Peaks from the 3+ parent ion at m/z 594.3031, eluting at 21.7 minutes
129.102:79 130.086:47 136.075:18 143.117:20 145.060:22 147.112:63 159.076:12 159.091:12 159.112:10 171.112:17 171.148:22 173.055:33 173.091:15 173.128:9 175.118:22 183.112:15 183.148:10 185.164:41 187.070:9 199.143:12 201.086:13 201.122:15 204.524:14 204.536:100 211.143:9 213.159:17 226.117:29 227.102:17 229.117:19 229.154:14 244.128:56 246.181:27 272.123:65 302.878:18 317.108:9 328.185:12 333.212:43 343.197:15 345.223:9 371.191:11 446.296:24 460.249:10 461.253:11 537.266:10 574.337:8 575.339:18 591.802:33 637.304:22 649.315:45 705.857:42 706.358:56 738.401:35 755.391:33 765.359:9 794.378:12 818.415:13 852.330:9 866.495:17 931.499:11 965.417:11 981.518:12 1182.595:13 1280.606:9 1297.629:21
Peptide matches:
- N(deam)GVVLDSNDKYEISVK, probability 0.95
Chemical formula: C77H125N19O29
Monoisotopic mass: 1779.8891 Da
Precursor error: -0.9 ppm
Explained intensity: 69%
Neutral mass: 1779.887 Da
Order not fixed by the main ion series: N1-G2, S7-N8
Annotated peaks: 129.102: y1-H2O | 130.086: y1-NH3 | 136.075: imm(Y) | 145.060: a2 | 147.112: y1 | 171.148: int VV-CO | 173.055: b2 | 173.128: int IS-CO | 183.112: int IS-H2O | 185.164: int VL-CO | 199.143: int VV | 201.122: int IS | 213.159: int VL | 229.117: int LD | 229.154: y2-NH3 | 244.128: a3 | 246.181: y2 | 272.123: b3 | 317.108: int DSN | 328.185: int VLD | 333.212: y3 | 343.197: a4 | 371.191: b4 | 446.296: y4 | 575.339: y5 | 591.802: y10++ | 649.315: y11++ | 705.857: y12++ | 706.358: y12++ isotope | 738.401: y6 | 755.391: y13++ | 866.495: y7 | 981.518: y8 | 1182.595: y10 | 1280.606: y11-NH3 | 1297.629: y11

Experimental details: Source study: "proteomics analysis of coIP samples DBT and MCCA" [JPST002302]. Sample origin: Mus musculus. Recorded for this sample: genotype: wild type; treatment: anti-MCCA antibody pull-down. Protease: trypsin. Instrument: Q Exactive (fragmentation by HCD).